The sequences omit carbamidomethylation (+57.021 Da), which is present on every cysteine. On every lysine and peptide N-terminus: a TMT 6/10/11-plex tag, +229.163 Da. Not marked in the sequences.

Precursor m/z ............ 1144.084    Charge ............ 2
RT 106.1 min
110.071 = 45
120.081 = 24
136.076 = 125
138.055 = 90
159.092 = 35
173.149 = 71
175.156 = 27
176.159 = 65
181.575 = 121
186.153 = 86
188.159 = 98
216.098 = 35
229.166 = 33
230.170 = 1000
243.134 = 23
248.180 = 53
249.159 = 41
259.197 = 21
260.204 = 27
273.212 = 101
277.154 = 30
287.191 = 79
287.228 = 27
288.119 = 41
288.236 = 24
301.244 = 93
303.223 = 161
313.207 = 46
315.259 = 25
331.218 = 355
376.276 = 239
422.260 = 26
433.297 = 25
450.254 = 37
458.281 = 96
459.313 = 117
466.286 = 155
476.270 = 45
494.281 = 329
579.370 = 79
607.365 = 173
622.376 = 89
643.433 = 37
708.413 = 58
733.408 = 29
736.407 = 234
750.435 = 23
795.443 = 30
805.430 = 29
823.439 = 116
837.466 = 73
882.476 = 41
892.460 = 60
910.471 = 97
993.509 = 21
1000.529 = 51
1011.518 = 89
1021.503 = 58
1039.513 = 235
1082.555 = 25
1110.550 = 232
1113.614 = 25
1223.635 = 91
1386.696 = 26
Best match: TYLESSEALYSQYM[+15.9949]K
Posterior probability: 99%
Close rivals: n/a
Calculated monoisotopic mass: 2286.1495 Da
Explained intensity: 76%
Bonds covered: 11 of 14
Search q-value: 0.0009
Protein: KIF-binding protein (Kifbp, Q6ZPU9)
Position in protein: 156-170
Organism: Mus musculus
Precursor neutral mass: 2286.153 Da
Order not fixed by the main ion series: S11-M14
Peak identities:
376.276	y1
331.218	b1
494.281	b2
607.365	b3
736.407	b4
823.439	b5
910.471	b6
1039.513	b7
1110.550	b8
1223.635	b9
1386.696	b10
459.313	y2-CH4SO
622.376	y3-CH4SO
750.435	y4-CH4SO
837.466	y5-CH4SO
1000.529	y6-CH4SO
1113.614	y7-CH4SO
476.270	b2-H2O
805.430	b5-H2O
892.460	b6-H2O
1021.503	b7-H2O
303.223	a1
466.286	a2
579.370	a3
708.413	a4
795.443	a5
882.476	a6
1011.518	a7
1082.555	a8
216.098	internal SQ
243.134	internal LE
249.159	internal YL-CO
277.154	internal YL
288.119	internal SEA
136.076	immonium Y
230.170	tag ion

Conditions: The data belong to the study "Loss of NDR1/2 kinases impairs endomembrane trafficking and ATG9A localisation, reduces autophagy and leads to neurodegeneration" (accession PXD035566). Sample: Mus musculus. Sample conditions: strain: C57BL/6J background; material: hippocampus; time: postnatal day 20; extract: total proteome (phospho-enrichment flow-through), high-pH reversed-phase fraction; tmt mix: 5 control and 5 Ndr1/2 double knockout hippocampi; fraction: high-pH fraction 4. Protein cleavage by trypsin. Fragmentation by HCD; spectra measured on Orbitrap Eclipse.